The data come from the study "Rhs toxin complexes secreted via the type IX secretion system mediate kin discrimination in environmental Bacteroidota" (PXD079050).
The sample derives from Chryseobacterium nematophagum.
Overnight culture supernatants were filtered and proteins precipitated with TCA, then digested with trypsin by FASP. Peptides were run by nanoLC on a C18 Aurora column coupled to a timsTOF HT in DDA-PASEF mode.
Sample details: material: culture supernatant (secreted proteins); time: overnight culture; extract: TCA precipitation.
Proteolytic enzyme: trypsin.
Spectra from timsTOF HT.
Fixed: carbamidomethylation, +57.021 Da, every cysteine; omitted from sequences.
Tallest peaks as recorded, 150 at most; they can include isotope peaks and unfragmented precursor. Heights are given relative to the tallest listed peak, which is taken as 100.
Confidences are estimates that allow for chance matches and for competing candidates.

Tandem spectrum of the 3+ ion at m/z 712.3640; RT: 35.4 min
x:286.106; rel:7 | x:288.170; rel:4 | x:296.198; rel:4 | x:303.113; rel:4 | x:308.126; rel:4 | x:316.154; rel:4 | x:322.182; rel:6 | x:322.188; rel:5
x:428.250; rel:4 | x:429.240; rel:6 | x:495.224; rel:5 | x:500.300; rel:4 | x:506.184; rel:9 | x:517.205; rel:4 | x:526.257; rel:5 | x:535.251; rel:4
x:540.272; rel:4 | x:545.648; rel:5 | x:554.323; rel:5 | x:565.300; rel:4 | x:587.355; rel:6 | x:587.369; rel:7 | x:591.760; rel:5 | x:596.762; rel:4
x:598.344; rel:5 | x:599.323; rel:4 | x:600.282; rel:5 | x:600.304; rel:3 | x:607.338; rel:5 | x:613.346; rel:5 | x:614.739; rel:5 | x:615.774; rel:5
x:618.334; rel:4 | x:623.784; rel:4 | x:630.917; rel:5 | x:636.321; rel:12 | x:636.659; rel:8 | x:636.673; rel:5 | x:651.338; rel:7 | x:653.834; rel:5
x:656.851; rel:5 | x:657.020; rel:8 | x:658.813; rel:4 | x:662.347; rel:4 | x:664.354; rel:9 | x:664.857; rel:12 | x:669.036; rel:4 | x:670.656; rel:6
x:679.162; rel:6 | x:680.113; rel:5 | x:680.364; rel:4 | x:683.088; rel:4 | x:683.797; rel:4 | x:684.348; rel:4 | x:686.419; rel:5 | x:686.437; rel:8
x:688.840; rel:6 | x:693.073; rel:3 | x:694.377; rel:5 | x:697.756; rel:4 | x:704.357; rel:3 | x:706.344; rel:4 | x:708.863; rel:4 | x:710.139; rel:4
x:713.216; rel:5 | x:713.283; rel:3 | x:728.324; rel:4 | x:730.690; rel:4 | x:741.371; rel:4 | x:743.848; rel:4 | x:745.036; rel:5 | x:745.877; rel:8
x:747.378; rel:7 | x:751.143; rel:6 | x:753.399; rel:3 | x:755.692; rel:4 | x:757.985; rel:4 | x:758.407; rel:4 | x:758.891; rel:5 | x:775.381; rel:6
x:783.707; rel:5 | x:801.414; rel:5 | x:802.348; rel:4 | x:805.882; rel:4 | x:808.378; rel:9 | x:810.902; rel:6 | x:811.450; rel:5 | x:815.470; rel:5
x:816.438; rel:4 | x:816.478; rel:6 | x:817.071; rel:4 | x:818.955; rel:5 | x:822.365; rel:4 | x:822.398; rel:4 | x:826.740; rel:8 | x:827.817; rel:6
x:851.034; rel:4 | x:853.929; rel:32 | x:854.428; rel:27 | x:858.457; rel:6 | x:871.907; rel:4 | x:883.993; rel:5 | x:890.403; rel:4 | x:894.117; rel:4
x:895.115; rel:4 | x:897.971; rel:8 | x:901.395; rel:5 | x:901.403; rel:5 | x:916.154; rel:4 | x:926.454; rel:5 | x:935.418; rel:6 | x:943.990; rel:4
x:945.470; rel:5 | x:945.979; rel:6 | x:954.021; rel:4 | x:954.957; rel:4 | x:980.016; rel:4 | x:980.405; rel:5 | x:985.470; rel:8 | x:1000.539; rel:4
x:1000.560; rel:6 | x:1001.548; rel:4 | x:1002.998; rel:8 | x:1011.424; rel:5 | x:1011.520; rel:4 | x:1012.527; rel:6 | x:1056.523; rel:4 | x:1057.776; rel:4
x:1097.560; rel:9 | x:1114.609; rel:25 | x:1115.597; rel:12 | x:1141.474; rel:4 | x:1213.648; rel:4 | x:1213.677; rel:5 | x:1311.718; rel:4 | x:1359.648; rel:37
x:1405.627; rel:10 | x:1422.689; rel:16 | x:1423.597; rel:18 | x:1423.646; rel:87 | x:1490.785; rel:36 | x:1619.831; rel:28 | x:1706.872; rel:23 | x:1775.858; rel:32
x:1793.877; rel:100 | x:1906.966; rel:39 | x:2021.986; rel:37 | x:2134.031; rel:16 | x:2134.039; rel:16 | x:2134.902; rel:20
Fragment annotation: 587.37 y_5+; 686.44 y_6+ +V; 815.47 y_7+ +E; 1000.56 y_9+ +GQ; 1114.61 y_10+ +N; 1213.68 y_11+ +V; 607.34 y_11++; 664.35 y_12++ +N; 1490.79 y_13+ +Y; 745.88 y_13++; 1619.83 y_14+ +E; 1706.87 y_15+ +S; 853.93 y_15++; 1793.88 y_16+ +S; 1906.97 y_17+ +I; 2021.99 y_18+ +D; 1011.52 y_18++; 429.24 b_4+; 808.38 b_7+ +SEY; 1775.86 b_16+; 1097.56 y_10-NH3+; 598.34 y_11-H2O++; 801.41 y_14-H2O++; 945.47 y_17-NH3++; 1003.00 y_18-NH3++; 316.15 int(DIS); 664.86 y_12++ M+1; 854.43 y_15++ M+1; 945.98 y_17-NH3++ M+1
Rank 1: LDISSEYNVNGQEVNIGRK
Confidence: 0.99
Modified residues: none; Chemical formula: C90H147N27O33; Mass error: +2.2 ppm; Bonds covered: 14 of 18; Observed mass: 2134.070 Da; Residues whose order the peaks leave open: G11-Q12, N15-I16, G17-K19